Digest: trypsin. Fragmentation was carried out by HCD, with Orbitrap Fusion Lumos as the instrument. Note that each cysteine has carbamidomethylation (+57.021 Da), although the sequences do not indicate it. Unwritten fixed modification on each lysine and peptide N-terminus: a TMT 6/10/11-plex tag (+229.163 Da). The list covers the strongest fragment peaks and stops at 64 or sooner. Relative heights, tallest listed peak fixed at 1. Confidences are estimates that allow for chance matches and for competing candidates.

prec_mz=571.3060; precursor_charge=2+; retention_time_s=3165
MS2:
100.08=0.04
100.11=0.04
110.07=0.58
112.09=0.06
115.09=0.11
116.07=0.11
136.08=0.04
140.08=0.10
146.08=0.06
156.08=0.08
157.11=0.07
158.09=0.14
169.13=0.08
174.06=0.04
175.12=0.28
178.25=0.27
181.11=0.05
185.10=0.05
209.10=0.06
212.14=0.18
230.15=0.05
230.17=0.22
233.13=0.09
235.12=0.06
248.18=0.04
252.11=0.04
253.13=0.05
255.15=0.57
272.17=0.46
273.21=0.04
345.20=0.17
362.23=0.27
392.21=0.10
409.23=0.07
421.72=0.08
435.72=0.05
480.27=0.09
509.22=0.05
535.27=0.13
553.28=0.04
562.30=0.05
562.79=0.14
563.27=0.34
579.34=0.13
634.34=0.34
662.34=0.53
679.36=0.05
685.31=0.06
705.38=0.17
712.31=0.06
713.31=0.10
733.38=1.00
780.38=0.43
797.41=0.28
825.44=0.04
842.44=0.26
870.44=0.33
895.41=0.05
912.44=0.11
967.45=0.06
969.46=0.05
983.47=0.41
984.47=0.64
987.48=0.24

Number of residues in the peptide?
Its length is 7 residues.

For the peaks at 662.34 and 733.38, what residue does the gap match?
With a residue mass of 71.04, alanine (A) matches the gap of 71.04.

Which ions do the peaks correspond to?
- 733.38: b4
- 110.07: Imm-H
- 255.15: y2-NH3
- 662.34: b3
- 272.17: y2
- 780.38: y6-NH3
- 563.27: b2
- 634.34: a3
- 870.44: b5
- 797.41: y6
- 175.12: y1
- 842.44: a5
- 230.17: whole tag
- 345.20: b1
- 705.38: a4
- 158.09: y1-NH3
- 562.79: precursor-NH3(2+)
- 535.27: a2
- 579.34: y5
- 392.21: y3-NH3
- 480.27: y4
- 409.23: y3
- 157.11: y1-H2O
- 209.10: internal-AH
- 112.09: Imm-R-NH3
- 235.12: internal-HP
- 181.11: internal-AH-CO
- 435.72: b5(2+)
- 562.30: precursor-H2O(2+)

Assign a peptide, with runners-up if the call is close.
DW(+31.99)VAHPR
Chance of being right: 90%
Competing matches: n/a

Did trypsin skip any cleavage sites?
Zero missed sites.